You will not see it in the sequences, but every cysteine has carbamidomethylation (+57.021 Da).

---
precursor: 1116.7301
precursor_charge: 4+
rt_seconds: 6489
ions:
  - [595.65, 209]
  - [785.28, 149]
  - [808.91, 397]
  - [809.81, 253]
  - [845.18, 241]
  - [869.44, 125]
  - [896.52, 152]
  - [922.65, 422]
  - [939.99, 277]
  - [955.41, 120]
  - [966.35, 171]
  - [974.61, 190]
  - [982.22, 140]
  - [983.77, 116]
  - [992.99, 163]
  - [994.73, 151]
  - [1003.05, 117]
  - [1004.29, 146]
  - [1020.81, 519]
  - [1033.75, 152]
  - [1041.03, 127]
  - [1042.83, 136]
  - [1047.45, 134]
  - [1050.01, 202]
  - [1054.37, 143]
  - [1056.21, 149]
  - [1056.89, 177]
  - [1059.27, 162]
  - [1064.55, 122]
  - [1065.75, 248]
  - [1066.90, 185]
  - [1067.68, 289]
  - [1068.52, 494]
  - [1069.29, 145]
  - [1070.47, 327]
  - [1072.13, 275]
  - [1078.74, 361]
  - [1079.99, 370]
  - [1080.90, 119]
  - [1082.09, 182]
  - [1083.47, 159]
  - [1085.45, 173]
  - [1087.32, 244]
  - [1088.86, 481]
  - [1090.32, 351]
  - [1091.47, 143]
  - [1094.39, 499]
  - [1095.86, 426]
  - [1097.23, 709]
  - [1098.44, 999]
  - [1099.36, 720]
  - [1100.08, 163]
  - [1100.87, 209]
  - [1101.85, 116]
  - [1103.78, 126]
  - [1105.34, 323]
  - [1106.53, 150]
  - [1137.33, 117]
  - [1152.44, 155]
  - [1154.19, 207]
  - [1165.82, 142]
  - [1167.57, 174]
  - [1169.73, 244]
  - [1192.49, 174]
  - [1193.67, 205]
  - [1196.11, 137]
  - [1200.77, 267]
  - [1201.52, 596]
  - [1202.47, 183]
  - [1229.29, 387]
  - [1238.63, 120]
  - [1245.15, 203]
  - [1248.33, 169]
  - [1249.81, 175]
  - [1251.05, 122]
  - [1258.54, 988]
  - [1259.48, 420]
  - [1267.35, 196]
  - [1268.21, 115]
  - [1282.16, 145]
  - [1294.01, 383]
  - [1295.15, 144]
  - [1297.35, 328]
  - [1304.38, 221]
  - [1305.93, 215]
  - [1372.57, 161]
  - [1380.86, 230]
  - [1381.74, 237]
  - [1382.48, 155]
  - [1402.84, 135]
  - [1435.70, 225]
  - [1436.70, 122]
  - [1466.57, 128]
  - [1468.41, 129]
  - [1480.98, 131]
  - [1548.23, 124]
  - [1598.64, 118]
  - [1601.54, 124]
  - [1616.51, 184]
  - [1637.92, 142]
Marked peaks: 1004.29 = y8, 1616.51 = y13, 808.91 = y13++, 1152.44 = y19++, 1258.54 = y21++ +DP, 1294.01 = y22++ +A, 1238.63 = b23++, 1598.64 = y13-H2O
Hits:
1. NQPYIDDEWSGLNGLSSADPNSDWNAPAEEWGNWVDEER selected as M+1	very low
2. NQPYIDDEWSGLN[Deamidated]GLSSADPNSDWNAPAEEWGNWVDEER	very low
3. NQPYIDDEWSGLNGLSSADPNSDWN[Deamidated]APAEEWGNWVDEER	very low
Observed mass: 4462.891 Da (M+1 peak)

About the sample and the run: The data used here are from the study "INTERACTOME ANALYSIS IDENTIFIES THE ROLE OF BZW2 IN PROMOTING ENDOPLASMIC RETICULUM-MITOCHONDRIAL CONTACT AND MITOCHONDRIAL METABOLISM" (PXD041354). Organism(s): Homo sapiens. Experimental condition: strain: HEK293; material: cells; genotype: stable BZW2 expression; extract: anti-FLAG immunoprecipitation. The peptides come from proteins digested with trypsin. MS2 spectra: CID, acquired on Orbitrap Fusion. Fragment masses are of low resolution, good to about 0.5 m/z.